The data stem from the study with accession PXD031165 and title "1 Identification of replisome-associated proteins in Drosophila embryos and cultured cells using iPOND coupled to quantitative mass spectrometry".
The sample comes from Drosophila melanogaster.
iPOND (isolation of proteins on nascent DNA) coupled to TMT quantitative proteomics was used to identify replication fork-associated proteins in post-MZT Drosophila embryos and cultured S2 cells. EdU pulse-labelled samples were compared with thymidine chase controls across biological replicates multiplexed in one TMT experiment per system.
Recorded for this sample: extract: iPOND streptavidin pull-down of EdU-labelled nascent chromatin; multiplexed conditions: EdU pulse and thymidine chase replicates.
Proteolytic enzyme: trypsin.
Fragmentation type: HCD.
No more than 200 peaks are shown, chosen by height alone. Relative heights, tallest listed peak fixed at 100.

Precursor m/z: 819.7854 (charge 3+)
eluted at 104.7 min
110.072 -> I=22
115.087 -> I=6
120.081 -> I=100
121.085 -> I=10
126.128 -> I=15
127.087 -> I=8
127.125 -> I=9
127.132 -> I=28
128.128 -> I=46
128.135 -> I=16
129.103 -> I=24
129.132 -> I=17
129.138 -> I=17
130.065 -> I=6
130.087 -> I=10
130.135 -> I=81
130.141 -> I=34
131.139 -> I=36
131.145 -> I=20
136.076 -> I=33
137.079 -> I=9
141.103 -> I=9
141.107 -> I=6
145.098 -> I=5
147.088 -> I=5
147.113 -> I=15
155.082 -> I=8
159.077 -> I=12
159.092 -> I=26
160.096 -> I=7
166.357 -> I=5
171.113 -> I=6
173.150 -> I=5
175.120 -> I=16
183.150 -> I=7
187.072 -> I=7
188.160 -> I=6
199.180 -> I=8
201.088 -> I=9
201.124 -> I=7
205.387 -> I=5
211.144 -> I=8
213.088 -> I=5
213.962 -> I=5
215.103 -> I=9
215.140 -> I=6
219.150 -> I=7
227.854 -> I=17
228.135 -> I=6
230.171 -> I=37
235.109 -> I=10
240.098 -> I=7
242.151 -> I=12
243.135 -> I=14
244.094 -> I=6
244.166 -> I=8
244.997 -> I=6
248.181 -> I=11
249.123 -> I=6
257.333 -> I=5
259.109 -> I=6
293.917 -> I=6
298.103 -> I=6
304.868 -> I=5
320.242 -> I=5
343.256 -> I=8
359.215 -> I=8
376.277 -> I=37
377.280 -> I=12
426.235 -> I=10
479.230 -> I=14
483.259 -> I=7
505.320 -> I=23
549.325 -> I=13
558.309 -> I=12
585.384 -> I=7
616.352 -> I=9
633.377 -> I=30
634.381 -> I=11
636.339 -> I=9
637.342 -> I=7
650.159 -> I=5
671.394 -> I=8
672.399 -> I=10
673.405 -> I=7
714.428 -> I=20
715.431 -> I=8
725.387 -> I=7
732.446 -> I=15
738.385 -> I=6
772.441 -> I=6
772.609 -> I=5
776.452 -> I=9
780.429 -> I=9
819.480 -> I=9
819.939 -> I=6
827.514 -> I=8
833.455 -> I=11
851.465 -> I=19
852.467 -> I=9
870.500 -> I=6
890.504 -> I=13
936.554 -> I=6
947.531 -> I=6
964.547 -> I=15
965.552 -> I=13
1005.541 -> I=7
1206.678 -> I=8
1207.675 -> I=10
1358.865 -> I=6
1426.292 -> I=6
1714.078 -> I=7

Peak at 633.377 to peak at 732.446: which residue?
A difference of 99.069 is observed; it matches valine (V), residue mass 99.068.

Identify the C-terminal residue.
Lysine, K.

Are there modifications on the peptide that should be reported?
Yes, this peptide has a TMT 6/10/11-plex tag on K21.

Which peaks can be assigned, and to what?
376.277 -> y1 +K(+229.16); 505.320 -> y2 +E; 633.377 -> y3 +Q; 732.446 -> y4 +V; 1005.541 -> y7 +DAS; 211.144 -> b2 +IP; 780.429 -> b8; 851.465 -> b9 +A; 964.547 -> b10 +L; 1206.678 -> b12 +IE; 616.352 -> y3-NH3; 714.428 -> y4-H2O; 833.455 -> b9-H2O; 947.531 -> b10-NH3; 183.150 -> a2; 936.554 -> a10; 483.259 -> internal PSLNA; 120.081 -> immonium F; 230.171 -> tag ion; 126.128 -> tag reporter; 127.125 -> tag reporter; 127.132 -> tag reporter; 128.128 -> tag reporter; 128.135 -> tag reporter; 129.132 -> tag reporter; 129.138 -> tag reporter; 130.135 -> tag reporter; 130.141 -> tag reporter; 131.139 -> tag reporter; 131.145 -> tag reporter; 121.085 -> immonium F isotope; 377.280 -> y1 isotope; 634.381 -> y3 isotope; 715.431 -> y4-H2O isotope; 852.467 -> b9 isotope; 965.552 -> b10 isotope; 1207.675 -> b12 isotope

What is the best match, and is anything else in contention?
IPGTPSLNALIEFVDASVQEK(+229.16)
P(correct): 99%

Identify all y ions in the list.
y1, y2, y3, y4 and y7.